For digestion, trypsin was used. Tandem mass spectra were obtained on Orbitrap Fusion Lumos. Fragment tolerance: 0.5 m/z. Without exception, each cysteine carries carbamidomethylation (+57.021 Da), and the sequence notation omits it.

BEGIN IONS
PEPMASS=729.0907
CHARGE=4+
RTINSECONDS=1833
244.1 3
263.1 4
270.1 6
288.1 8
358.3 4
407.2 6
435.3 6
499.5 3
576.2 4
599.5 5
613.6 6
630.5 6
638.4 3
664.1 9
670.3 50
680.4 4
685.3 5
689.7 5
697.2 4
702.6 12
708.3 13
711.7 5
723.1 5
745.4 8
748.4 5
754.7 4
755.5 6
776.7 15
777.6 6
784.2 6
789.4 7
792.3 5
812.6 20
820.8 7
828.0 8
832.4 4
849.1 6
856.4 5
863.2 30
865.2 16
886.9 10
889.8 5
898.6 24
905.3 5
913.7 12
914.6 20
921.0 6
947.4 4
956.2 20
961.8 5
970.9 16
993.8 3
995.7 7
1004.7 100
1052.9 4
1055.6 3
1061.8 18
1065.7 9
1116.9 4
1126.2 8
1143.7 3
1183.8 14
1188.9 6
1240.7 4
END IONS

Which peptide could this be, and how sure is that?
  ATDFIDENPDATAGHVESGIGMPADRAR (confidence 0.99)

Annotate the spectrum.
270.1 = b3-H2O, 288.1 = b3, 435.3 = b4, 664.1 = y20-H2O+++, 670.3 = y20+++, 685.3 = y6, 708.3 = y21+++, 748.4 = y14++, 776.7 = y15++, 792.3 = b7, 812.6 = y16++, 828.0 = b16++, 856.4 = y8-NH3, 863.2 = y17++, 898.6 = y18++, 914.6 = y26+++, 956.2 = y19++, 1004.7 = y20++, 1061.8 = y21++, 1126.2 = y22++, 1183.8 = y23++

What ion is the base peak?
That peak, m/z 1004.7, is y20++: the last 20 residues (PDATAGHVESGIGMPADRAR), charge 2+.